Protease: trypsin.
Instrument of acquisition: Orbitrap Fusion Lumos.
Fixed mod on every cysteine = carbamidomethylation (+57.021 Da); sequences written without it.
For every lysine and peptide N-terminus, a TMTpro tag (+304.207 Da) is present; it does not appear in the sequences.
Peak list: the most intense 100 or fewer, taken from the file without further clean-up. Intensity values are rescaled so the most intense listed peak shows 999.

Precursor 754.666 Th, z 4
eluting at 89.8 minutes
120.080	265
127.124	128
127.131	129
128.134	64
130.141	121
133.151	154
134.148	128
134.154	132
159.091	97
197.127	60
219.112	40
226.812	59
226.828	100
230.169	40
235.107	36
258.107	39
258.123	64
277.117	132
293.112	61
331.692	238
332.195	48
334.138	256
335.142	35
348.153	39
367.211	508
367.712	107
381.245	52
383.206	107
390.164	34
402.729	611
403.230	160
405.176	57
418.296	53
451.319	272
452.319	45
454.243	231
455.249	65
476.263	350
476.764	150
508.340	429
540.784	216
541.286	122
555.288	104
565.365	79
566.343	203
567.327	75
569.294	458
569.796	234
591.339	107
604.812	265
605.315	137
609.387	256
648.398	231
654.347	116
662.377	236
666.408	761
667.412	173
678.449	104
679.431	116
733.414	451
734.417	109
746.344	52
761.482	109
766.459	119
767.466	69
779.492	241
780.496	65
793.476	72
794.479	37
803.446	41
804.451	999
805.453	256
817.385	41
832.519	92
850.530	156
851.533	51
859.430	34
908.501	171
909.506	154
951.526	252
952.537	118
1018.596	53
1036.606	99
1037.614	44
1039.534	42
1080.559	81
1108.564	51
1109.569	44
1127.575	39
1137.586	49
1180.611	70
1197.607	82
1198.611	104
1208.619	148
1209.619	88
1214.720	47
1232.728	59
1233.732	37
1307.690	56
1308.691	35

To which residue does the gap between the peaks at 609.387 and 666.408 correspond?
For a gap of 57.021, the match is glycine (G), with residue mass 57.021.

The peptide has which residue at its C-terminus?
That is lysine (K).

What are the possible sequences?
TQGAAAFEGAVIAYEPVWAIGTGK [secure, 99%]

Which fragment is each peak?
y1: 451.32
y2: 508.34
y3: 609.39
y4: 666.41
y5: 779.49
y6: 850.53
y7: 1036.61
y9: 1232.73
b3: 591.34
b4: 662.38
b5: 733.41
b6: 804.45
b7: 951.53
b8: 1080.56
b9: 1137.59
b10: 1208.62
b11: 1307.69
y4-H2O: 648.40
y5-H2O: 761.48
y5-H2O 2+: 381.25
y6-H2O: 832.52
y7-H2O: 1018.60
y9-H2O: 1214.72
internal PV: 197.13
internal AF: 219.11
internal AY: 235.11
internal EGA: 258.11
internal WA: 258.12
internal FE: 277.12
internal YE: 293.11
internal FEG: 334.14
internal AFE: 348.15
internal PVW: 383.21
internal YEP: 390.16
internal AFEG: 405.18
internal PVWA: 454.24
internal PVWAI: 567.33
Imm-F: 120.08
Imm-W: 159.09
tag reporter: 127.12
tag reporter: 127.13
tag reporter: 128.13
tag reporter: 130.14
tag reporter: 133.15
tag reporter: 134.15
tag reporter: 134.15
internal FEG 13C: 335.14
y1 13C: 452.32
internal PVWA 13C: 455.25
y4 13C: 667.41
b5 13C: 734.42
y5 13C: 780.50
b6 13C: 805.45
y6 13C: 851.53
b7 13C: 952.54
y7 13C: 1037.61
b10 13C: 1209.62
y9 13C: 1233.73
b11 13C: 1308.69

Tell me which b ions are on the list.
b3, b4, b5, b6, b7, b8, b9, b10 and b11.

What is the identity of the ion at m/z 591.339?
m/z 591.339 is identified as b3, representing the first 3 residues (TQG), charge 1+.

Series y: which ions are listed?
y1, y2, y3, y4, y5, y6, y7 and y9.

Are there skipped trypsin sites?
Missed sites: 0.